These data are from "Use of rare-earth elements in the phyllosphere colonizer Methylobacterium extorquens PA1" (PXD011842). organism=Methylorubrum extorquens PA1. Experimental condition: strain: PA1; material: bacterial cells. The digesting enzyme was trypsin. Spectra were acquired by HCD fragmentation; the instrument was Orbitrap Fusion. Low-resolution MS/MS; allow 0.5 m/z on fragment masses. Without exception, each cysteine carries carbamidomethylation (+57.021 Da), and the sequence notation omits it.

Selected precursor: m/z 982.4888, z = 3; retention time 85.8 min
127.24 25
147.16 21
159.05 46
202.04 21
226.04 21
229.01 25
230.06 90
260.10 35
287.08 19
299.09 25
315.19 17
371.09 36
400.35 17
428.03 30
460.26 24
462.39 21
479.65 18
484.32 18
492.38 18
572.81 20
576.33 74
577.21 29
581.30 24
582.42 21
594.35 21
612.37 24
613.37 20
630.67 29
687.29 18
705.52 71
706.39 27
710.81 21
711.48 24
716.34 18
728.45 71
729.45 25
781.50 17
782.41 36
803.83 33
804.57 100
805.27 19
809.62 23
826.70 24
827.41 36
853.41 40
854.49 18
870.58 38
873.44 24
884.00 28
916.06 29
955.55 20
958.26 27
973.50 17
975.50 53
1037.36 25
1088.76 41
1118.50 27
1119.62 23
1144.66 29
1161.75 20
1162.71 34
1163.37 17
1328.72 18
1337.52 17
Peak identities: y1+ 147.16; y2+ 260.10; y4+ 462.39; y5+ 576.33; y6+ 705.52; y7+ 804.57; y8+ 975.50; y9+ 1161.75; b2+ 230.06; b9+ 870.58; y9-NH3+ 1144.66; y16-H2O++ 916.06; b6-NH3+ 612.37; b7-NH3+ 711.48; b8-H2O+ 781.50; b8-NH3+ 782.41; b9-NH3+ 853.41; b18-H2O++ 884.00; a2+ 202.04; a10+ 955.55; a3+ or b6++ 315.19; b7+ or b15++ 728.45; W immonium 159.05; y5+ isotope 577.21; y6+ isotope 706.39; b9-NH3+ isotope 854.49
Proposed sequence: TQLDGNVAALNAETGETVWK[Carbamyl]VENSDIK [40%]; alternatively other [60%]